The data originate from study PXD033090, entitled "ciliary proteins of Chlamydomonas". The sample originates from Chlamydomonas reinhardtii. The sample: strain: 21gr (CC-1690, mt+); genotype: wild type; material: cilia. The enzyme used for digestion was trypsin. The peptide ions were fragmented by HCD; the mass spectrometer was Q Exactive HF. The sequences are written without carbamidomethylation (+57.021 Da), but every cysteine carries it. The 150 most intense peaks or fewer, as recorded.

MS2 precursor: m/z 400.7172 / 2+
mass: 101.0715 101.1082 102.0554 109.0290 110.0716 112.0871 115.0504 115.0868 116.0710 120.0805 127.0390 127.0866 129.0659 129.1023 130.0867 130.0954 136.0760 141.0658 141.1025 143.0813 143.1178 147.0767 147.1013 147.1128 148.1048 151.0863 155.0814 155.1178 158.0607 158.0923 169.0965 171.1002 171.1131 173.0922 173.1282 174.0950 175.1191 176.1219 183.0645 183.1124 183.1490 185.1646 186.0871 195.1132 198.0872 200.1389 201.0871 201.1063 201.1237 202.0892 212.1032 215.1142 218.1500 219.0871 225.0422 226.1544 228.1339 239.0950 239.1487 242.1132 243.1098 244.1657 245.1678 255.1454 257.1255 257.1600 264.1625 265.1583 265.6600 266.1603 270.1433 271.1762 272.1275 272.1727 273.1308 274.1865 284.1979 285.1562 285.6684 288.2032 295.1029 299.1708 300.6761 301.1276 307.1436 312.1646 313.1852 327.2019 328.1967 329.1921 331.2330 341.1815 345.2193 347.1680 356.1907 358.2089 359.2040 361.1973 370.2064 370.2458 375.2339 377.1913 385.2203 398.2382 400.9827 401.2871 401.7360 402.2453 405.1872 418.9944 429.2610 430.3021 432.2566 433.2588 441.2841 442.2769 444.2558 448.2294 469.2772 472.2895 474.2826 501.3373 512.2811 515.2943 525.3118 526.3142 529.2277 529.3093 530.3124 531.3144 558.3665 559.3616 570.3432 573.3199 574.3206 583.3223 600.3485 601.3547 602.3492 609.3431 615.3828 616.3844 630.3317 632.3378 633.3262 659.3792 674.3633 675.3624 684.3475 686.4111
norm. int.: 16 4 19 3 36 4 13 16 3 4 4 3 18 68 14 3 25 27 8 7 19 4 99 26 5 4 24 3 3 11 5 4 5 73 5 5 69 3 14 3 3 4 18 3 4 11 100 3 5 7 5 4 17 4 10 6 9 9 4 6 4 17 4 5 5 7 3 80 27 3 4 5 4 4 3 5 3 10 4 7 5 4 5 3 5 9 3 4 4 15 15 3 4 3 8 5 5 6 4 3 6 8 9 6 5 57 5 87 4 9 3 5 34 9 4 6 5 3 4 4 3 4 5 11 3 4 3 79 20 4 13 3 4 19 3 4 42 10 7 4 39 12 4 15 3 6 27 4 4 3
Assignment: AEAPGSLR - 99%
Modified residues: none
Monoisotopic mass: 799.4188 Da
Bond coverage: 6 of 7
Species: Chlamydomonas reinhardtii
Neutral mass: 799.420 Da
Residues whose order the peaks leave open: A1-E2
Peak annotations:
- 175.12: y1
- 288.20: y2
- 375.23: y3
- 432.26: y4
- 529.31: y5
- 265.16: y5++
- 600.35: y6
- 300.68: y6++
- 201.09: b2
- 272.13: b3
- 158.09: y1-NH3
- 271.18: y2-NH3
- 358.21: y3-NH3
- 512.28: y5-NH3
- 583.32: y6-NH3
- 356.19: y7-H2O++
- 173.09: a2
- 242.11: internal PGS
- 102.06: E immonium
- 112.09: R-NH3 immonium
- 174.10: a2 iso1
- 176.12: y1 iso1
- 202.09: b2 iso1
- 265.66: y5++ iso1
- 266.16: y5++ iso2
- 433.26: y4 iso1
- 530.31: y5 iso1
- 531.31: y5 iso2
- 601.35: y6 iso1